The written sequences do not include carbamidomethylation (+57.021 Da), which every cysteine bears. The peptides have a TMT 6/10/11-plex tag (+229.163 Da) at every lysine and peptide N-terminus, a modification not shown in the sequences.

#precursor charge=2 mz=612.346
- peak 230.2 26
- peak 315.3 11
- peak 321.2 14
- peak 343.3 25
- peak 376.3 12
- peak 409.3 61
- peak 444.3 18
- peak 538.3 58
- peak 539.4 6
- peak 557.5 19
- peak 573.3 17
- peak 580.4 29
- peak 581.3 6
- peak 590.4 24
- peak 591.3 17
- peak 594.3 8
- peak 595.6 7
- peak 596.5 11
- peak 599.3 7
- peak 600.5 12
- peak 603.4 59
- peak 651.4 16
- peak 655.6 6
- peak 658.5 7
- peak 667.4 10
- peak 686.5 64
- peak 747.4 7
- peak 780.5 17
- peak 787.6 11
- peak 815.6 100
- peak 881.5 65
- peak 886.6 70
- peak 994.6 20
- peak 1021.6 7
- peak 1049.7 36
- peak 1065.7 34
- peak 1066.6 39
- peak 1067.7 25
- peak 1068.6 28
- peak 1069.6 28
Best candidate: LTLEEAYR
Est. probability: 99%
Formula: C52[13C]4H91N12[15N]O17 | Calculated mass: 1222.6760 Da | Explained intensity: 63% | Bonds covered: 7 of 7 | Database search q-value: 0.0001 | From protein: CDK5 regulatory subunit-associated protein 2 (CDK5RAP2, Q96SN8) | Organism: Homo sapiens | Observed mass: 1222.677 Da | Residues whose order the peaks leave open: none
Explained peaks:
- y3, 409.3
- y4, 538.3
- y5, 667.4
- y6, 780.5
- y7, 881.5
- b1, 343.3
- b2, 444.3
- b3, 557.5
- b4, 686.5
- b5, 815.6
- b6, 886.6
- b7, 1049.7
- y2-NH3, 321.2
- a1, 315.3
- a4, 658.5
- a5, 787.6
- a7, 1021.6
- p-H2O²⁺, 603.4

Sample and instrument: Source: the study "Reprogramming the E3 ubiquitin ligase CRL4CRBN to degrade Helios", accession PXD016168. The sample was obtained from Homo sapiens. Sample details: run type: fraction series; strain: Jurkat; material: cells; health: T-cell acute lymphoblastic leukemia cell line; time: 4 hours; tmt channels: vehicle (DMSO) x3, ALV1 1 µM, ALV2 1 µM; fraction: 14. For digestion, trypsin was used. Precursors were fragmented using CID; instrument: Orbitrap Fusion Lumos. Fragment tolerance: 0.5 m/z.